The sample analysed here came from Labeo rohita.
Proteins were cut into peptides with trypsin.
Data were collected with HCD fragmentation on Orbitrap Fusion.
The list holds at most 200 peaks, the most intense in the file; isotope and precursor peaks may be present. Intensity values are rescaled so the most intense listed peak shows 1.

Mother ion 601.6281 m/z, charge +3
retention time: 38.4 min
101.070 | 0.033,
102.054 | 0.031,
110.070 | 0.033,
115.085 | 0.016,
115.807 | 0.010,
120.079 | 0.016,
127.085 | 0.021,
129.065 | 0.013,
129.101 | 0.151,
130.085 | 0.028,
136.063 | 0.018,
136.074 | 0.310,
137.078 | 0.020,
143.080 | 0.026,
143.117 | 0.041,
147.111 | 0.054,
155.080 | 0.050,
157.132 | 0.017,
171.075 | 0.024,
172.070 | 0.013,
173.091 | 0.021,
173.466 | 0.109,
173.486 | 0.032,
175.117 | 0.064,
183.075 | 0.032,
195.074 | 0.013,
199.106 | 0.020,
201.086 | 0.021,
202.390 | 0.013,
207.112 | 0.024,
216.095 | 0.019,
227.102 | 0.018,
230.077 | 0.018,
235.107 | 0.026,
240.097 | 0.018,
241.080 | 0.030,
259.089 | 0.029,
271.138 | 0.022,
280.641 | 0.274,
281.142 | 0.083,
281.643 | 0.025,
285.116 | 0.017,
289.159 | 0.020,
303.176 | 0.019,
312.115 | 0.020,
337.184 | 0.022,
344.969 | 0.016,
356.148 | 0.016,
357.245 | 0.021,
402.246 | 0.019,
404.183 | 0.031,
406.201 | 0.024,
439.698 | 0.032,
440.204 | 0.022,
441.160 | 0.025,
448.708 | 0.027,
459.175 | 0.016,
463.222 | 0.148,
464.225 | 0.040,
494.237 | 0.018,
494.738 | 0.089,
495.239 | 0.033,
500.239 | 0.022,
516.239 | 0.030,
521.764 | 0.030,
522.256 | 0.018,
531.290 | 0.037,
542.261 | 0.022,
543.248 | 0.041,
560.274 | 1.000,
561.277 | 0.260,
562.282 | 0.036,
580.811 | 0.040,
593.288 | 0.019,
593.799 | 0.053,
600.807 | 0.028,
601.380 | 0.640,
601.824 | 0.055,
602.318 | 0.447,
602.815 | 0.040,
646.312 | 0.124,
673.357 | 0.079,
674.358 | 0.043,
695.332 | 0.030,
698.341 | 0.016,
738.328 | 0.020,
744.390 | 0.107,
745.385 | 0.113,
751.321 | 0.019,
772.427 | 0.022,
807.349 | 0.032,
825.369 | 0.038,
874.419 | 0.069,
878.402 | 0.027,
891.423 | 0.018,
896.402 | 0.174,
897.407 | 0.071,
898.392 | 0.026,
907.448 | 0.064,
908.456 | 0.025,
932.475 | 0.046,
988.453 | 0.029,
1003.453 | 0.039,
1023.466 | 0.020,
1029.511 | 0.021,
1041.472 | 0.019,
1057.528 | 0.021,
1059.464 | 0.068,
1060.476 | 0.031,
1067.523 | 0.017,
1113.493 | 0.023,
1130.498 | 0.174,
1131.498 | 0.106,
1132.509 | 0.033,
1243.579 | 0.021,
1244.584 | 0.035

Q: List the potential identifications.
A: KSGYSSQSAYALPGGSSR 0.99

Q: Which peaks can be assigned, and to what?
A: [(175.117, "y1"), (406.201, "y4"), (463.222, "y5"), (560.274, "y6"), (280.641, "y6^2+"), (673.357, "y7"), (337.184, "y7^2+"), (744.390, "y8"), (907.448, "y9"), (738.328, "b7"), (825.369, "b8"), (896.402, "b9"), (448.708, "b9^2+"), (1059.464, "b10"), (1130.498, "b11"), (1243.579, "b12"), (542.261, "y6-18"), (543.248, "y6-17"), (199.106, "b2-17"), (807.349, "b8-18"), (404.183, "b8-18^2+"), (878.402, "b9-18"), (439.698, "b9-18^2+"), (127.085, "int PG-28"), (155.080, "int PG"), (207.112, "int AY-28"), (216.095, "int SQ"), (235.107, "int AY"), (101.070, "Q immonium"), (136.074, "Y immonium"), (137.078, "Y immonium 13C"), (281.142, "y6^2+ 13C"), (281.643, "y6^2+ 13C2"), (464.225, "y5 13C"), (561.277, "y6 13C"), (562.282, "y6 13C2"), (674.358, "y7 13C"), (897.407, "b9 13C"), (908.456, "y9 13C"), (1060.476, "b10 13C"), (1131.498, "b11 13C"), (1132.509, "b11 13C2")]

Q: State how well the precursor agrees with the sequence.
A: The computed m/z is 601.6271; the error is therefore +1.7 ppm.